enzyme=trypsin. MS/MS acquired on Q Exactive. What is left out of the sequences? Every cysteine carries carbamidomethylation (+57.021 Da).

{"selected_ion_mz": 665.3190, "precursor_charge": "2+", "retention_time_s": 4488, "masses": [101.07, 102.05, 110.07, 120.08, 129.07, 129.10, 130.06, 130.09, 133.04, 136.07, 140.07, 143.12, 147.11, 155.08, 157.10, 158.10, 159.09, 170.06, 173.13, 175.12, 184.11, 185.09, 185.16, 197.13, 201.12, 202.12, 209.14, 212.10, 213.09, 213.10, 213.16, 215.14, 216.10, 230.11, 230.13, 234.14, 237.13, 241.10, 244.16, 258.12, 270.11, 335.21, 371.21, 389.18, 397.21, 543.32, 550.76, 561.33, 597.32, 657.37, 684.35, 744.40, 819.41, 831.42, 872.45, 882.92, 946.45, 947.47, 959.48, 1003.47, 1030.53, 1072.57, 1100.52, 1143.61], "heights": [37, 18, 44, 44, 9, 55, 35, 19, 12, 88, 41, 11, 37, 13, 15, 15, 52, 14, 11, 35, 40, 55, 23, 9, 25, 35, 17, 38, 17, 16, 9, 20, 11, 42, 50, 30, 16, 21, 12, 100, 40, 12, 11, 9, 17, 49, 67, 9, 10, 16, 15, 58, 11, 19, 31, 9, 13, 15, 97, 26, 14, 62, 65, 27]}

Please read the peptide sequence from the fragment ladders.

Neutral mass 1328.623 Da (precursor m/z 665.3190, 2+).

The y ladder begins at 19.018 (water plus a proton) and is read from the C-terminus:
y1 147.11: +128.09 = K
y2 234.14: +87.03 = S
y3 397.21: +163.07 = Y
y5 597.32: +200.11 = a gap consistent with L/I + S, or T + V
y6 684.35: +87.03 = S
y7 831.42: +147.07 = F
y8 946.45: +115.03 = D
y9 1003.47: +57.02 = G
y10 1100.52: +97.05 = P
Taking the last y ion from MH+ leaves 229.11 = a gap consistent with Q + T

These steps get as far as (229.11 Da)PGDFS(200.11 Da)YSK, leaving the gaps open.

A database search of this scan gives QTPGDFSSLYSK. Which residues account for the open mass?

The gap of 229.11 is QT, calculated 229.106.
The gap of 200.11 is SL, calculated 200.116.
The whole peptide comes to 1328.625 Da, against 1328.623 measured.

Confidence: 0.99
Peaks accounted for: 136.07 (immonium Y); 550.76 (y_10^2); 1100.52 (y_10); 129.10 (y_1-H2O); 120.08 (immonium F); 230.11 (b_2); 270.11 (int PGD); 212.10 (b_2-H2O); 101.07 (a_1); 147.11 (y_1); 202.12 (a_2); 234.14 (y_2); 1003.47 (y_9); 130.09 (y_1-NH3); 831.42 (y_7); 397.21 (y_3); 213.09 (b_2-NH3); 684.35 (y_6); 946.45 (y_8); 597.32 (y_5)
Another precursor seems to contribute: WALSQSNPSALR (2+, m/z 665.35): 175.12 (y_1); 258.12 (b_2); 371.21 (b_3); 543.32 (y_5); 657.37 (y_6); 744.40 (y_7); 872.45 (y_8); 959.48 (y_9); 1072.57 (y_10); 1143.61 (y_11)